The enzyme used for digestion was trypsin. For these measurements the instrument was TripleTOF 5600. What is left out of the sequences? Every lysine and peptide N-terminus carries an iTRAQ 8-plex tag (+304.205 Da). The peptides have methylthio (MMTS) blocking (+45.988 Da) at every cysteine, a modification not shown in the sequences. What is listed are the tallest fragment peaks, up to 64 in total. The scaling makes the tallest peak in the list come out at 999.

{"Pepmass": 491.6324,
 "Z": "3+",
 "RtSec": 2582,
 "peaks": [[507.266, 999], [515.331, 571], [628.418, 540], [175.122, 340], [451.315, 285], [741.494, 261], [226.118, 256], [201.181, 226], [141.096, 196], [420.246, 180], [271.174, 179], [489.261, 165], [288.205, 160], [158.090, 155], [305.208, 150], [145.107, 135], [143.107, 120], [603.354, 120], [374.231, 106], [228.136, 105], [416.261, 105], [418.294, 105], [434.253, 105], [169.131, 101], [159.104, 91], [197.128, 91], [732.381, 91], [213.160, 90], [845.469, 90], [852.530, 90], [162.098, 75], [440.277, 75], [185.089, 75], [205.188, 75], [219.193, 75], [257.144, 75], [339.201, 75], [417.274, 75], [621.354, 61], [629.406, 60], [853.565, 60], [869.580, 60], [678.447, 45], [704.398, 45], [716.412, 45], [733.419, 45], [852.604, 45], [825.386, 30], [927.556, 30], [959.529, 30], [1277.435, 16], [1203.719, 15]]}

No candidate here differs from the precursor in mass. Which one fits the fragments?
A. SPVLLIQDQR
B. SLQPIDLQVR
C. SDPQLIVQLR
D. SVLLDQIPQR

Answer C: SDPQLIVQLR.

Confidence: 90%
Matched peaks:
175.122  y1 +R
288.205  y2 +L
416.261  y3 +Q
515.331  y4 +V
628.418  y5 +I
741.494  y6 +L
507.266  b2 +SD
732.381  b4 +PQ
845.469  b5 +L
158.090  y1-NH3
271.174  y2-NH3
852.530  y7-NH3
489.261  b2-H2O
213.160  internal-IV
226.118  internal-PQ
228.136  internal-VQ
339.201  internal-PQL